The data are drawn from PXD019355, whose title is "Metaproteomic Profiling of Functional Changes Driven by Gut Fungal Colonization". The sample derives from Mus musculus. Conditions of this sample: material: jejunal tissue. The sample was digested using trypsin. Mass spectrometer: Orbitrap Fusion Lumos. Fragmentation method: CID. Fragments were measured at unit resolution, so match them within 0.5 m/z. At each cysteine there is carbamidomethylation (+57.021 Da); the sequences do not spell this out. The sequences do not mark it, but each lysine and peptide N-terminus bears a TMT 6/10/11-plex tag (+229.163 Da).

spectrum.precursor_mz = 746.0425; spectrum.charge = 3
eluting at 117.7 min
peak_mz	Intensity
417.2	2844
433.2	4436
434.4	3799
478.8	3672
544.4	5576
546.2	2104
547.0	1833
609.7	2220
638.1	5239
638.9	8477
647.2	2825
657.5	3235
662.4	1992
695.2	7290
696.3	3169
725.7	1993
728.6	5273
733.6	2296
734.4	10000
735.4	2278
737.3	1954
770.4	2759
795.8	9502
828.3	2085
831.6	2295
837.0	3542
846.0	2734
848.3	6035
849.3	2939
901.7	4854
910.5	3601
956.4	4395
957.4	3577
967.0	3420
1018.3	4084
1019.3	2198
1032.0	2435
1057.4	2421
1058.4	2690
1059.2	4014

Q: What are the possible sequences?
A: GIQEIGEMMGLNSTELER
How sure: very high
Other contenders: none

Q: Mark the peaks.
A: 417.2 -> y3, 546.2 -> y4, 609.7 -> b9++, 638.1 -> b10++, 647.2 -> y5, 695.2 -> b11++, 733.6 -> y13++, 734.4 -> y6, 735.4 -> y6 iso1, 770.4 -> b5, 795.8 -> b13++, 837.0 -> b14-H2O++, 846.0 -> b14++ or y15-H2O++, 848.3 -> y7, 849.3 -> y7 iso1, 910.5 -> b15++, 956.4 -> b7, 967.0 -> b16++, 1018.3 -> y9, 1019.3 -> y9 iso1, 1032.0 -> b17++

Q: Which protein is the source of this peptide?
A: Unconventional myosin-Ia (Myo1a, O88329), residues 298 to 315.

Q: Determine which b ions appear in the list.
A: b5, b7, b9, b10, b11, b13, b15, b16 and b17.

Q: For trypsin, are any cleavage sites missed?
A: Missed sites: 0.